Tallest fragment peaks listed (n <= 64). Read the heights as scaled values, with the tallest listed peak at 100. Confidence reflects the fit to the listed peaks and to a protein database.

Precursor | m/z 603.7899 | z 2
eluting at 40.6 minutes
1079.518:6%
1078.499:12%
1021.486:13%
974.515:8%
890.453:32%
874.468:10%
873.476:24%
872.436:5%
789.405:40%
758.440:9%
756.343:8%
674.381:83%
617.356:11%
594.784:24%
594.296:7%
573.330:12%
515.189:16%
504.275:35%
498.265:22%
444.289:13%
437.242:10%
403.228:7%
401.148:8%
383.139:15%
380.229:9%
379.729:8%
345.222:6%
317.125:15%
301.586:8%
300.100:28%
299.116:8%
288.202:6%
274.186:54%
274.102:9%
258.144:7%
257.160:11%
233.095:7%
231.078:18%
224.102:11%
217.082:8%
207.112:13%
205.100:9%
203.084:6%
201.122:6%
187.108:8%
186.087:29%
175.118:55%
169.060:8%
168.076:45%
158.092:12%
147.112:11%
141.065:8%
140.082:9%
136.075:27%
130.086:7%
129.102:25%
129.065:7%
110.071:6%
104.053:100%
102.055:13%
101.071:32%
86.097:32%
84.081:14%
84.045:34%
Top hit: QGMTDGLTEVR
Probability correct: 99%
Competing matches: n/a
Mods: none | Theoretical neutral mass: 1205.5710 Da | Explained intensity: 68% | Protein: Uncharacterized protein (NITMOv2_4420, A0A0K2GIM0) | Location: 44-54 | Measured neutral mass: 1205.565 Da | Order not shown by the fragments: Q1-G2
Marked peaks: 84.045 -> Imm-E-H2O, 86.097 -> Imm-L/I, 101.071 -> a1, 102.055 -> Imm-E, 104.053 -> Imm-M, 158.092 -> a2, 168.076 -> b2-H2O, 169.060 -> b2-NH3, 175.118 -> y1, 186.087 -> b2, 205.100 -> internal MT-CO, 217.082 -> internal TD, 233.095 -> internal MT, 257.160 -> y2-NH3, 274.102 -> internal TDG, 274.186 -> y2, 299.116 -> b3-H2O, 300.100 -> b3-NH3, 317.125 -> b3, 401.148 -> b4-NH3, 403.228 -> y3, 504.275 -> y4, 515.189 -> b5-H2O, 594.784 -> precursor-H2O 2+, 617.356 -> y5, 674.381 -> y6, 789.405 -> y7, 872.436 -> y8-H2O, 890.453 -> y8, 1021.486 -> y9

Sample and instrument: This one is from Nitrospira moscoviensis. The digest was prepared with trypsin. What were the spectra measured on? Q Exactive.